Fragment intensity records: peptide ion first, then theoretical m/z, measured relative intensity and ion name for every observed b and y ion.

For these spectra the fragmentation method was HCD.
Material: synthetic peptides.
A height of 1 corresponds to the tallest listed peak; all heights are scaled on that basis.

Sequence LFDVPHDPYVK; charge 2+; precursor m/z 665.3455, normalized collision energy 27
(147.113 | 0.100) y1
(246.181 | 0.060) y2
(261.160 | 0.190) b2
(376.187 | 0.810) b3
(379.695 | 0.030) y6++
(409.245 | 0.010) y3
(428.222 | 0.190) y7++
(475.255 | 0.090) b4
(477.756 | 0.080) y8++
(506.297 | 0.490) y4
(535.269 | 0.090) y9++
(572.308 | 0.010) b5
(608.803 | 0.110) y10++
(621.324 | 0.080) y5
(758.383 | 0.070) y6
(824.394 | 0.160) b7
(855.436 | 1.000) y7
(954.504 | 0.070) y8
(1069.531 | 0.210) y9
(1084.510 | 0.050) b9
(1183.578 | 0.060) b10
(1216.600 | 0.030) y10

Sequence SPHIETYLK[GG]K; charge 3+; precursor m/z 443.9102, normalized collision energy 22
(147.113 | 0.090) y1
(185.092 | 0.250) b2
(251.671 | 0.130) y3++
(282.642 | 0.170) b5++
(322.151 | 0.070) b3
(333.166 | 0.130) b6++
(333.203 | 0.110) y4++
(383.727 | 0.050) y5++
(389.251 | 0.650) y2
(414.698 | 0.080) b7++
(435.235 | 0.080) b4
(471.240 | 0.050) b8++
(502.335 | 1.000) y3
(504.790 | 0.020) y7++
(564.278 | 0.250) b5
(573.319 | 0.410) y8++
(592.309 | 0.020) b9++
(621.846 | 0.080) y9++
(766.446 | 0.090) y5
(828.389 | 0.270) b7
(895.488 | 0.020) y6
(941.473 | 0.040) b8

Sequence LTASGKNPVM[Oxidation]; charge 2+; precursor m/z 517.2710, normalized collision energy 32
(166.053 | 0.680) y1
(215.139 | 0.590) b2
(265.122 | 0.080) y2
(286.176 | 0.010) b3
(362.174 | 0.700) y3
(373.208 | 0.030) b4
(374.687 | 0.040) y7++
(385.214 | 0.050) b8++
(460.729 | 0.020) y9++
(476.217 | 0.280) y4
(558.325 | 0.050) b6
(604.312 | 0.070) y5
(661.334 | 0.380) y6
(672.367 | 0.270) b7
(748.366 | 0.730) y7
(769.420 | 0.030) b8
(819.403 | 1.000) y8
(868.489 | 0.100) b9
(920.451 | 0.220) y9

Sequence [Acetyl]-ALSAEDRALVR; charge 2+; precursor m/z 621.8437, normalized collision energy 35
(175.119 | 0.700) y1
(227.139 | 0.310) b2
(274.187 | 0.070) y2
(307.708 | 1.000) y5++
(314.171 | 0.100) b3
(365.222 | 0.340) y6++
(385.208 | 0.020) b4
(387.271 | 0.060) y3
(393.193 | 0.020) b7++
(429.743 | 0.030) y7++
(458.309 | 0.140) y4
(465.262 | 0.060) y8++
(508.778 | 0.110) y9++
(514.251 | 0.010) b5
(565.320 | 0.090) y10++
(785.379 | 0.070) b7
(856.416 | 0.080) b8
(929.516 | 0.010) y8
(969.500 | 0.170) b9
(1016.548 | 0.030) y9
(1068.568 | 0.230) b10

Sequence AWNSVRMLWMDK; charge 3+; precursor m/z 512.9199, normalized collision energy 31
(147.113 | 0.200) y1
(258.124 | 0.210) b2
(262.140 | 0.200) y2
(393.180 | 0.110) y3
(490.246 | 0.020) y7++
(539.780 | 0.040) y8++
(579.260 | 0.070) y4
(583.296 | 0.160) y9++
(640.318 | 1.000) y10++
(692.344 | 0.010) y5
(733.358 | 0.190) y11++
(979.485 | 0.020) y7

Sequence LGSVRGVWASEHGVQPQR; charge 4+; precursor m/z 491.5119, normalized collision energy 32
(171.113 | 0.060) b2
(175.119 | 0.090) y1
(400.230 | 0.140) y3
(411.222 | 0.200) y7++
(475.744 | 0.020) y8++
(519.260 | 0.060) y9++
(528.289 | 0.090) y4
(536.278 | 0.010) y14+++
(554.778 | 0.070) y10++
(569.301 | 0.030) y15+++
(598.312 | 0.230) y16+++
(617.319 | 1.000) y17+++
(627.357 | 0.090) y5
(647.818 | 0.070) y11++
(669.404 | 0.040) b7
(684.379 | 0.280) y6
(697.352 | 0.020) y12++
(725.863 | 0.070) y13++
(821.438 | 0.060) y7
(950.480 | 0.010) y8
(1037.512 | 0.010) y9

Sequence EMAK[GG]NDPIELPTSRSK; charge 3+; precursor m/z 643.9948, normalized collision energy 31
(147.113 | 0.020) y1
(234.145 | 0.010) y2
(261.090 | 0.050) b2
(338.193 | 0.320) y6++
(394.735 | 0.100) y7++
(459.256 | 0.020) y8++
(477.278 | 0.040) y4
(507.240 | 0.010) b8++
(515.798 | 0.010) y9++
(564.325 | 0.150) y10++
(571.761 | 0.010) b9++
(574.265 | 0.010) b4
(578.326 | 0.090) y5
(621.838 | 0.020) y11++
(675.378 | 1.000) y6
(678.859 | 0.090) y12++
(688.308 | 0.010) b5
(788.462 | 0.190) y7
(799.928 | 0.060) y13++
(803.335 | 0.040) b6
(835.447 | 0.160) y14++
(900.967 | 0.010) y15++
(917.505 | 0.270) y8
(1013.472 | 0.030) b8
(1030.589 | 0.030) y9
(1127.642 | 0.040) y10
(1142.515 | 0.050) b9
(1255.599 | 0.020) b10

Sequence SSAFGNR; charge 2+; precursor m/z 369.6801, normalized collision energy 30
(175.071 | 0.260) b2
(175.119 | 0.440) y1
(246.108 | 0.020) b3
(247.130 | 0.060) y4++
(289.162 | 0.040) y2
(346.183 | 0.720) y3
(493.252 | 1.000) y4
(564.289 | 0.960) y5
(651.321 | 0.150) y6

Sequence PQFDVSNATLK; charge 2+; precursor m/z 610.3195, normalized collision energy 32
(147.113 | 0.130) y1
(226.119 | 0.850) b2
(260.197 | 0.120) y2
(361.245 | 0.120) y3
(373.187 | 0.090) b3
(432.282 | 0.090) y4
(488.214 | 0.140) b4
(546.325 | 0.080) y5
(587.282 | 0.080) b5
(633.357 | 0.340) y6
(732.425 | 0.240) y7
(788.357 | 0.030) b7
(847.452 | 0.330) y8
(859.394 | 0.020) b8
(960.442 | 0.010) b9
(994.520 | 1.000) y9
(1122.579 | 0.190) y10

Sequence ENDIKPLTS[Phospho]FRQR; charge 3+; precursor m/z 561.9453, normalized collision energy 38
(175.119 | 1.000) y1
(244.093 | 0.250) b2
(303.178 | 0.340) y2
(303.677 | 0.630) y4++
(359.120 | 0.970) b3
(542.769 | 0.250) y8++

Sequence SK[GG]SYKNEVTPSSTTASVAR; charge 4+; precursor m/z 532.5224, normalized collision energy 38
(175.119 | 0.240) y1
(246.156 | 0.180) y2
(330.177 | 0.160) b2
(345.224 | 0.240) y3
(417.209 | 0.080) b3
(432.257 | 1.000) y4
(476.230 | 0.100) b7++
(503.294 | 0.880) y5
(525.764 | 0.060) b8++
(576.288 | 0.160) b9++
(580.273 | 0.060) b4
(604.341 | 0.530) y6
(624.815 | 0.040) b10++
(668.331 | 0.050) b11++
(705.389 | 0.120) y7
(708.367 | 0.050) b5
(762.370 | 0.030) b13++
(774.405 | 0.030) y15++
(792.421 | 0.080) y8
(822.410 | 0.110) b6
(879.453 | 0.080) y9
(951.453 | 0.120) b7
(1050.521 | 0.110) b8
(1151.569 | 0.230) b9

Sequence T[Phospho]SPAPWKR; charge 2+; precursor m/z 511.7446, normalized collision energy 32
(175.119 | 0.170) y1
(293.677 | 0.260) y4++
(303.214 | 0.020) y2
(329.195 | 0.040) y5++
(377.722 | 1.000) y6++
(421.238 | 0.190) y7++
(489.293 | 0.040) y3
(586.346 | 0.830) y4
(657.383 | 0.720) y5
(754.436 | 0.650) y6
(841.468 | 0.350) y7

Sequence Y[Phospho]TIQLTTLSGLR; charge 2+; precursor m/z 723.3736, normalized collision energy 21
(175.119 | 0.090) y1
(288.203 | 0.030) y2
(345.085 | 0.200) b2
(345.224 | 0.170) y3
(432.257 | 0.430) y4
(458.169 | 0.190) b3
(494.793 | 0.070) y9++
(545.341 | 0.170) y5
(551.335 | 0.280) y10++
(586.227 | 0.390) b4
(601.859 | 0.020) y11++
(646.388 | 0.410) y6
(699.311 | 0.490) b5
(747.436 | 1.000) y7
(800.359 | 0.140) b6
(860.520 | 0.740) y8
(901.407 | 0.040) b7
(988.579 | 0.680) y9
(1014.491 | 0.130) b8
(1271.628 | 0.030) b11

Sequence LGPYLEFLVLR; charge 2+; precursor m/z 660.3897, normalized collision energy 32
(171.113 | 0.030) b2
(175.119 | 0.090) y1
(268.166 | 0.060) b3
(288.203 | 0.090) y2
(387.271 | 0.120) y3
(431.229 | 0.090) b4
(500.355 | 0.150) y4
(544.313 | 0.030) b5
(575.337 | 0.540) y9++
(603.848 | 0.060) y10++
(647.424 | 0.500) y5
(776.466 | 0.960) y6
(820.424 | 0.020) b7
(889.551 | 1.000) y7
(1052.614 | 0.500) y8
(1149.667 | 0.120) y9
(1206.688 | 0.180) y10